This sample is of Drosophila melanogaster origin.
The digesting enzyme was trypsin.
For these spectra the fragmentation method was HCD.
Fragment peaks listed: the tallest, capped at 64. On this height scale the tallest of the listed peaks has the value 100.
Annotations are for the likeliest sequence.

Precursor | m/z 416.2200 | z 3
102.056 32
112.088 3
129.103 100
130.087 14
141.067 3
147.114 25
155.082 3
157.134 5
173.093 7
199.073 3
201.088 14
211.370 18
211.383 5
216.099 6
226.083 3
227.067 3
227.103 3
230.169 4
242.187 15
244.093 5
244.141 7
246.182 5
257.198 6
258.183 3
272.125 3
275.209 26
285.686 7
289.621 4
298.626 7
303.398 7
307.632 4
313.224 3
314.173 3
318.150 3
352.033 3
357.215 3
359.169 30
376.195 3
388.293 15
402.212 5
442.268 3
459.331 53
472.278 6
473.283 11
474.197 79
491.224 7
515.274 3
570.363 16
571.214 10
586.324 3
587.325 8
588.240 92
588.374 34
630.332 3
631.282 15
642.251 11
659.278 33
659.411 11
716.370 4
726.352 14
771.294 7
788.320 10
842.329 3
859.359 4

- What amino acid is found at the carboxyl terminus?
  Lysine (K)

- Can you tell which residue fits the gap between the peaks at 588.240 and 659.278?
  The separation is 71.038, consistent with alanine (A) at residue mass 71.037.

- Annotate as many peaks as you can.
  y1: 147.114
y2: 275.209
y3: 388.293
y4: 459.331
y4^2+: 230.169
y5: 588.374
y6: 659.411
b2: 244.141
b3: 359.169
b4: 474.197
b5: 588.240
b6: 659.278
b7: 788.320
b8: 859.359
y1-H2O: 129.103
y1-NH3: 130.087
y2-H2O: 257.198
y2-NH3: 258.183
y5-H2O: 570.363
y5-H2O^2+: 285.686
b5-NH3: 571.214
b6-NH3: 642.251
b7-NH3: 771.294
b8-NH3: 842.329
a6: 631.282
internal AE-CO: 173.093
internal AE: 201.088
internal LK: 242.187
internal AEA: 272.125
internal ALK: 313.224
internal EAL: 314.173
internal EALK: 442.268
immonium E: 102.056
immonium R-NH3: 112.088

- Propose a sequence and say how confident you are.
    RSDDNAEALKK (99%)

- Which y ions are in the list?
  y1, y2, y3, y4, y5 and y6.

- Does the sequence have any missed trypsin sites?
  2, namely after R1 and K10.

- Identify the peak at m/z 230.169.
  The peak at m/z 230.169 is the ion y4^2+, which here means the last 4 residues (ALKK), charge 2+.